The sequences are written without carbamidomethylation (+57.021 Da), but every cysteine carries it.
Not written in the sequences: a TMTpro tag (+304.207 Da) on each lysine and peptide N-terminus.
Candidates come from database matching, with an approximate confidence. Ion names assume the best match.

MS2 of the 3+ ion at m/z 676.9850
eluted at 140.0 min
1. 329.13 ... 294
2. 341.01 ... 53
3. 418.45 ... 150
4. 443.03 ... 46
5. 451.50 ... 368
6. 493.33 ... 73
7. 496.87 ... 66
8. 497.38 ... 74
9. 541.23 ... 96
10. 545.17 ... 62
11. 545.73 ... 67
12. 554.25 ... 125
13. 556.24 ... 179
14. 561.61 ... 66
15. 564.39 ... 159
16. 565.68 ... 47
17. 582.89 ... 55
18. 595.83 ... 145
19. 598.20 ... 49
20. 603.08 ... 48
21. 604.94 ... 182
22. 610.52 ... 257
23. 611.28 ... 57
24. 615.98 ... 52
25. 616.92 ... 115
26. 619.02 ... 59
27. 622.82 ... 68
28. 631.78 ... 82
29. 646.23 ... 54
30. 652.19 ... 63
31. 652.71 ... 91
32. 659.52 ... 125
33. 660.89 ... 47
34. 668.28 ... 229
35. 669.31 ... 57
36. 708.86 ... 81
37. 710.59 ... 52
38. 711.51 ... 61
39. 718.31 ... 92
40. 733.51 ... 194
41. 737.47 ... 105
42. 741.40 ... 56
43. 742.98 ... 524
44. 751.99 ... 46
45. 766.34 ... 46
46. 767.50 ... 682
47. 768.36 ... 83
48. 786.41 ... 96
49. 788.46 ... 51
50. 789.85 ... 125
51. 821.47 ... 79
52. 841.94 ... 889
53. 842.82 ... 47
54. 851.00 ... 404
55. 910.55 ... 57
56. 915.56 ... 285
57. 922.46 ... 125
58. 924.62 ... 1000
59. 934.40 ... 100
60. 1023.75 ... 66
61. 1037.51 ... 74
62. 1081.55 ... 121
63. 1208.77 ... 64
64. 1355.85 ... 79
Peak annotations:
329.13  y2
418.45  b1
554.25  b7++
595.83  b8-H2O++
604.94  b8++
652.71  b3
742.98  b10++
767.50  b4
768.36  b4 13C
786.41  b11++
821.47  y6
841.94  b12-H2O++
851.00  b12++
915.56  b13-H2O++
922.46  y7
924.62  b13++
1037.51  y8
1208.77  b8
1355.85  b9
Rank 1: ISFDPQDTFESEFY
Match confidence: good
Modifications: only the fixed ones
Elemental formula: C88[13C]7H130N16[15N]2O31
Calculated mass: 2027.9325 Da
Matched intensity: 57%
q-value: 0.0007
Residues whose order the peaks leave open: S2-F3, P5-Q6

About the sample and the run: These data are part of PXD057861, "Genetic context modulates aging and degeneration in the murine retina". Sample from Mus musculus. Conditions of this sample: material: retina; mixed conditions: nine mouse strains at 4, 12 and 18 months, both sexes, plus pooled carrier channel. For digestion, trypsin was used. Setup: Orbitrap Eclipse, CID. Expect fragment mass errors of up to 0.5 m/z.